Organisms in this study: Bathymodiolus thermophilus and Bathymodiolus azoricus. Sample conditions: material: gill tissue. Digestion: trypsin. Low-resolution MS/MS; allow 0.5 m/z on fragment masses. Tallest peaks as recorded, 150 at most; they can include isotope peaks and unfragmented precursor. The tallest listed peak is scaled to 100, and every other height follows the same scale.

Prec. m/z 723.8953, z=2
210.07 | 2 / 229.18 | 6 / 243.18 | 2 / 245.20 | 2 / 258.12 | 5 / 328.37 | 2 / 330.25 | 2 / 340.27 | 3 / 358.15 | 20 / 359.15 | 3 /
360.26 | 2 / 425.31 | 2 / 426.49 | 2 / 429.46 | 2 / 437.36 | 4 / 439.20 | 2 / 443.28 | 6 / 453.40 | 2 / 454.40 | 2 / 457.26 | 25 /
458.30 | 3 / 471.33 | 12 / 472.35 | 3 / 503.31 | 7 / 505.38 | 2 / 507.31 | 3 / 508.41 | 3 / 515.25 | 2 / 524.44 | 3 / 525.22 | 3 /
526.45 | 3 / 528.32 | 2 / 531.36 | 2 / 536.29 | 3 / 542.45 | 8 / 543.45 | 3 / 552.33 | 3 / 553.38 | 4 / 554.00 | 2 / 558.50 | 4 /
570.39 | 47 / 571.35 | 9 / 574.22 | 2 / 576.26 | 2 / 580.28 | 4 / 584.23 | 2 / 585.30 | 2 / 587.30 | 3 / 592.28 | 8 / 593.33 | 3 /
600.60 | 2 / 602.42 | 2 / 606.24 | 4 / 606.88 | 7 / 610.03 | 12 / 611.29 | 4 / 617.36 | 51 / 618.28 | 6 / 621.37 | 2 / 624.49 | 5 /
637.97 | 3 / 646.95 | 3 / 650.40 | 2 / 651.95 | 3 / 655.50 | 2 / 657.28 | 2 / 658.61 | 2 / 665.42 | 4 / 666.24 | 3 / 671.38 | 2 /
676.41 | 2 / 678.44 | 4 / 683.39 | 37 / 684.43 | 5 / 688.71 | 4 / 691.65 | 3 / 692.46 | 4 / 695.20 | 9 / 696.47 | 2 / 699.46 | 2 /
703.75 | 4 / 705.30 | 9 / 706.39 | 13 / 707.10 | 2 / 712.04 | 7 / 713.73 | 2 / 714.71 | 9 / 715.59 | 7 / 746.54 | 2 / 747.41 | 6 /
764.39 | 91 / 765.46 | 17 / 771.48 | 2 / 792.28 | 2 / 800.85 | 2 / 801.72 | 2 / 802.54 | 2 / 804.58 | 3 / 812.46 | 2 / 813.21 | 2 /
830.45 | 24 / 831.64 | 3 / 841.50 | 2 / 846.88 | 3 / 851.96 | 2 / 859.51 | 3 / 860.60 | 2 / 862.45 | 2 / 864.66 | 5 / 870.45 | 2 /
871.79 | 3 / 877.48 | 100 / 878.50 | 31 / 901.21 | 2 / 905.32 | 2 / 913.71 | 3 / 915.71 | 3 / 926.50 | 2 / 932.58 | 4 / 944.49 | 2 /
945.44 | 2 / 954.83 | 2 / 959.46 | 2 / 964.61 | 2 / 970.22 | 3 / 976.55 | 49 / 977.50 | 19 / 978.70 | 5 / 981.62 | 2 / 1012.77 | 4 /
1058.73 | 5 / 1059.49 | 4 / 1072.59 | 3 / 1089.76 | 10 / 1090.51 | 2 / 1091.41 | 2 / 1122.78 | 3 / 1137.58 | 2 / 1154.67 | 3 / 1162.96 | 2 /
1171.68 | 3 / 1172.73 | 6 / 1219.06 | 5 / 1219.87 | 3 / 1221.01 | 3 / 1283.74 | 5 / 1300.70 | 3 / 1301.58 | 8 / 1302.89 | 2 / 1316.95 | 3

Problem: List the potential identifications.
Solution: IDEIVIFNNLEK (prob. 99%)

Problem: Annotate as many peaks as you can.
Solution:
229.18	b_2
258.12	y_2-H2O
358.15	b_3
359.15	b_3 isotope
443.28	a_4
471.33	b_4
472.35	b_4 isotope
503.31	y_4
552.33	b_5-H2O
570.39	b_5
571.35	b_5 isotope
610.03	y_10^2
617.36	y_5
618.28	y_5 isotope
665.42	b_6-H2O
683.39	b_6
684.43	b_6 isotope
714.71	p-H2O^2
747.41	y_6-NH3
764.39	y_6
765.46	y_6 isotope
812.46	b_7-H2O
830.45	b_7
831.64	b_7 isotope
859.51	y_7-H2O
860.60	y_7-H2O isotope
877.48	y_7
878.50	y_7 isotope
926.50	b_8-H2O
944.49	b_8
976.55	y_8
977.50	y_8 isotope
1072.59	y_9-NH3
1089.76	y_9
1154.67	b_10-NH3
1171.68	b_10
1283.74	b_11-NH3
1300.70	b_11

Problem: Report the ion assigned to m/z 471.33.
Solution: m/z 471.33 is assigned as b_4, that is, the first 4 residues (IDEI), charge 1+.

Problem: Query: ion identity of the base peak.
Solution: For m/z 877.48, the assignment is y_7: the last 7 residues (IFNNLEK), charge 1+.